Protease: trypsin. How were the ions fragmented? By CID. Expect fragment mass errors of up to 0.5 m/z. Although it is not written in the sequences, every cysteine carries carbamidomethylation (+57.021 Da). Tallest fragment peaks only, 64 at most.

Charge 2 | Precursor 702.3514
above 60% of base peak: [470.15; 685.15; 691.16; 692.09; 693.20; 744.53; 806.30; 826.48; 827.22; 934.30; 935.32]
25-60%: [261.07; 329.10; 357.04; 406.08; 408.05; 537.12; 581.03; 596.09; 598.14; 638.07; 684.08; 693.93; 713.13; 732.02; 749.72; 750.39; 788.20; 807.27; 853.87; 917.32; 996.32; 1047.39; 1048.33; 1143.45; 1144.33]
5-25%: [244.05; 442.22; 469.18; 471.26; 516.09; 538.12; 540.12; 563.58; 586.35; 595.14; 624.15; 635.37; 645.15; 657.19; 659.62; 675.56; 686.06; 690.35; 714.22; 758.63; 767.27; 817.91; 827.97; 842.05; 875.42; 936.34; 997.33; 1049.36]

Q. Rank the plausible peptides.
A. GADILQDPWFNK [0.99]

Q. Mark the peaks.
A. 244.05 (b3 or y2-NH3), 261.07 (y2), 329.10 (a4), 357.04 (b4), 408.05 (y3), 442.22 (a5), 470.15 (b5), 471.26 (b5 M+1), 598.14 (b6), 691.16 (y5), 693.20 (precursor-H2O^2+), 713.13 (b7), 714.22 (b7 M+1), 806.30 (y6), 807.27 (y6 M+1), 934.30 (y7), 996.32 (b9), 997.33 (b9 M+1), 1047.39 (y8), 1143.45 (b10), 1144.33 (b10 M+1)

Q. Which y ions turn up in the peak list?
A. y2, y3, y5, y6, y7 and y8.

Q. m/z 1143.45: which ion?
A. The peak at m/z 1143.45 is the ion b10, which here means the first 10 residues (GADILQDPWF), charge 1+.

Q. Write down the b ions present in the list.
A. b4, b5, b6, b7, b9 and b10.

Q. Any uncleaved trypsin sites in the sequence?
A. The peptide contains none.